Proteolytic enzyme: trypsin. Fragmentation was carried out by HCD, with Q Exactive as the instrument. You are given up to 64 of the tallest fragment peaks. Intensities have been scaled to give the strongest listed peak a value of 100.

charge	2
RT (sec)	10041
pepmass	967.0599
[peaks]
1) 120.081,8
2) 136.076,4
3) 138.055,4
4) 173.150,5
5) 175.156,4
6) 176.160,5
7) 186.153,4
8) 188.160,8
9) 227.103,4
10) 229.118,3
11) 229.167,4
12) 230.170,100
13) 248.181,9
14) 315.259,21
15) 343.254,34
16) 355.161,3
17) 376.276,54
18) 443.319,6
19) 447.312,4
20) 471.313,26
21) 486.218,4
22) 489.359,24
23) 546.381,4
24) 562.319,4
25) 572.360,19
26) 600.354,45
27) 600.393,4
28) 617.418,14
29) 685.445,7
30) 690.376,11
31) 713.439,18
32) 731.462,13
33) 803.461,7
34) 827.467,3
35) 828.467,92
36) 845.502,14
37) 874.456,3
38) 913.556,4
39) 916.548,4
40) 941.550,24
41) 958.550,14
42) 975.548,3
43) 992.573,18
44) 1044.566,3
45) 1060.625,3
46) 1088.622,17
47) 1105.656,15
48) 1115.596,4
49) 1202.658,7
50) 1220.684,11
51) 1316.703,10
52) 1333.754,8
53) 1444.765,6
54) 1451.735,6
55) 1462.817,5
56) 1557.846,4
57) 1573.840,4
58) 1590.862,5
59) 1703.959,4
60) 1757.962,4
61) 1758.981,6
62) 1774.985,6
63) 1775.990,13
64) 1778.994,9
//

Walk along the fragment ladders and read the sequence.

A neutral mass of 1932.105 Da follows from the precursor at m/z 967.0599 with charge 2+.

We read the y series from the C-terminus, starting from water plus a proton (19.018):
y1 376.276: +357.258 = K(+229.16)
y2 489.359: +113.083 = L/I
y3 617.418: +128.059 = Q
y4 731.462: +114.044 = N
y5 845.502: +114.040 = N
y6 992.573: +147.071 = F
y7 1105.656: +113.083 = L/I
y8 1220.684: +115.028 = D
y10 1462.817: +242.133 = perhaps E + L/I (order unknown)
y11 1590.862: +128.045 = Q
Delta (MH+ - last y): 342.25 = L/I with the terminal +229.16

The b series goes from the N-terminus, and its starting value is a proton (1.007):
b1 343.254: +342.247 = L/I with the terminal +229.16
b2 471.313: +128.059 = Q
b3 600.354: +129.041 = E
b4 713.439: +113.085 = L/I
b5 828.467: +115.028 = D
b6 941.550: +113.083 = L/I
b7 1088.622: +147.072 = F
b8 1202.658: +114.036 = N
b9 1316.703: +114.045 = N
b10 1444.765: +128.062 = Q
b11 1557.846: +113.081 = L/I
Remainder from the last b ion to MH+ minus water: 357.26 = K(+229.16)

This spectrum was matched to [TMT6plex]-LQEIDIFNNQLK[TMT6plex], which has a computed mass of 1932.109 Da. The masses do not tell L from I, so that choice is not read from the ladders.

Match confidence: secure, 99%
Peak assignments:
Imm-F 120.081
internal ID 229.118
intact tag 230.170
a1 315.259
b1 343.254
y1 376.276
a2 443.319
b2 471.313
internal QEID 486.218
y2 489.359
a3 572.360
b3 600.354
y3-NH3 600.393
y3 617.418
a4 685.445
b4 713.439
y4 731.462
b5 828.467
y5 845.502
a6 913.556
b6 941.550
prec-NH3^2 958.550
y6-NH3 975.548
y6 992.573
a7 1060.625
b7 1088.622
y7 1105.656
b8 1202.658
y8 1220.684
b9 1316.703
b10 1444.765
y10 1462.817
b11 1557.846
y11-NH3 1573.840
y11 1590.862